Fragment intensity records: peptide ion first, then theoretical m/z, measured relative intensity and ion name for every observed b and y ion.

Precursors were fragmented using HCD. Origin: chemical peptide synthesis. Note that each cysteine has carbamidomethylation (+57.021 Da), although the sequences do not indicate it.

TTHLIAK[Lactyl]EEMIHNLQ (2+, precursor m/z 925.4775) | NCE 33
mass=147.076 | height=88 | label=y1
mass=203.103 | height=23 | label=b2
mass=260.160 | height=34 | label=y2
mass=340.162 | height=1000 | label=b3
mass=374.203 | height=50 | label=y3
mass=453.246 | height=769 | label=b4
mass=511.262 | height=425 | label=y4
mass=566.330 | height=247 | label=b5
mass=624.346 | height=84 | label=y5
mass=637.367 | height=154 | label=b6
mass=738.879 | height=65 | label=b12++
mass=755.387 | height=57 | label=y6
mass=795.901 | height=60 | label=b13++
mass=824.430 | height=37 | label=y13++
mass=837.483 | height=127 | label=b7
mass=852.443 | height=40 | label=b14++
mass=884.429 | height=59 | label=y7
mass=966.525 | height=89 | label=b8
mass=1013.472 | height=47 | label=y8
mass=1095.568 | height=187 | label=b9
mass=1213.588 | height=86 | label=y9
mass=1226.609 | height=135 | label=b10
mass=1284.625 | height=215 | label=y10
mass=1339.693 | height=85 | label=b11
mass=1397.709 | height=141 | label=y11
mass=1476.752 | height=23 | label=b12
mass=1510.793 | height=63 | label=y12

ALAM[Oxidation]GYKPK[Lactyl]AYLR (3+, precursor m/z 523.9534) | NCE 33
mass=175.119 | height=132 | label=y1
mass=185.128 | height=290 | label=b2
mass=256.166 | height=78 | label=b3
mass=288.203 | height=35 | label=y2
mass=403.201 | height=7 | label=b4
mass=410.240 | height=155 | label=y6++
mass=451.266 | height=55 | label=y3
mass=474.287 | height=150 | label=y7++
mass=522.303 | height=112 | label=y4
mass=555.819 | height=33 | label=y8++
mass=584.330 | height=289 | label=y9++
mass=657.847 | height=214 | label=y10++
mass=693.366 | height=302 | label=y11++
mass=722.420 | height=54 | label=y5
mass=749.908 | height=14 | label=y12++
mass=819.472 | height=1000 | label=y6
mass=947.567 | height=151 | label=y7
mass=1110.631 | height=22 | label=y8
mass=1167.652 | height=113 | label=y9

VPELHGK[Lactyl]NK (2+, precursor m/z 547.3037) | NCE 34
mass=147.113 | height=63 | label=y1
mass=197.128 | height=86 | label=b2
mass=261.156 | height=53 | label=y2
mass=326.171 | height=86 | label=b3
mass=328.180 | height=43 | label=y5++
mass=384.722 | height=70 | label=y6++
mass=439.255 | height=28 | label=b4
mass=449.243 | height=59 | label=y7++
mass=461.272 | height=34 | label=y3
mass=497.769 | height=1000 | label=y8++
mass=518.293 | height=248 | label=y4
mass=576.314 | height=15 | label=b5
mass=633.336 | height=8 | label=b6
mass=655.352 | height=278 | label=y5
mass=768.436 | height=210 | label=y6
mass=833.452 | height=13 | label=b7
mass=897.479 | height=192 | label=y7
mass=947.495 | height=19 | label=b8
mass=994.532 | height=147 | label=y8

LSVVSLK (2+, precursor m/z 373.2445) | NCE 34
mass=147.113 | height=1000 | label=y1
mass=201.123 | height=132 | label=b2
mass=260.197 | height=658 | label=y2
mass=300.192 | height=182 | label=b3
mass=347.229 | height=521 | label=y3
mass=399.260 | height=11 | label=b4
mass=446.297 | height=77 | label=y4
mass=632.398 | height=158 | label=y6